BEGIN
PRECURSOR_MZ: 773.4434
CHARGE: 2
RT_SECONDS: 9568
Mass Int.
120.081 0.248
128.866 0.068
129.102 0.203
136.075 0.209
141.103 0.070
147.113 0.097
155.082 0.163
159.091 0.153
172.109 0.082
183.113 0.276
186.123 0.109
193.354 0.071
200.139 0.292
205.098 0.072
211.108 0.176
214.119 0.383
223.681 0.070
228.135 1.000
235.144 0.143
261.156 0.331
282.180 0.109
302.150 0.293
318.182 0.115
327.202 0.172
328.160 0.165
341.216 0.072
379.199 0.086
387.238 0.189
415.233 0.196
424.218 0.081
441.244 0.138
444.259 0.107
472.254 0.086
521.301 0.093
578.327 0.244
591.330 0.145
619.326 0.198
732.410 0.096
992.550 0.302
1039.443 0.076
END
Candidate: LNVNLPGFIGFINK
Confidence in the match: very strong
Modified residues: none
Elemental formula: C74H116N18O18
Theoretical neutral mass: 1544.8715 Da
Precursor error: +0.5 ppm
Intensity explained: 72%
Bond coverage: 8 of 13
Source protein: Phage protein (PMI0950, B4ETH1)
Neutral mass: 1544.872 Da
Order not fixed by the main ion series: L1-N2, P6-I9, F11-I12
Interpreted peaks:
120.081: immonium F
129.102: y1-H2O
147.113: y1
155.082: internal-PG
186.123: internal-NV-CO
200.139: a2
205.098: internal-GF
211.108: b2-NH3
214.119: internal-NV
228.135: b2
261.156: y2
302.150: internal-PGF
318.182: internal-GFI
327.202: b3
328.160: internal-NVN
415.233: internal-LPGF
424.218: b4-NH3
441.244: b4
472.254: internal-PGFIG
521.301: y4
578.327: y5
619.326: internal-PGFIGF
992.550: y9

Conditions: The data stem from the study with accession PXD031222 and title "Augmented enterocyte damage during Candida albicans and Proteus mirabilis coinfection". The study's record names Candida albicans and Proteus mirabilis HI4320. Recorded for this sample: strain: HI4320; medium: KBM cell culture medium; treatment: none (unconditioned medium); time: 5 h. Digest: trypsin. Instrument = Q Exactive HF.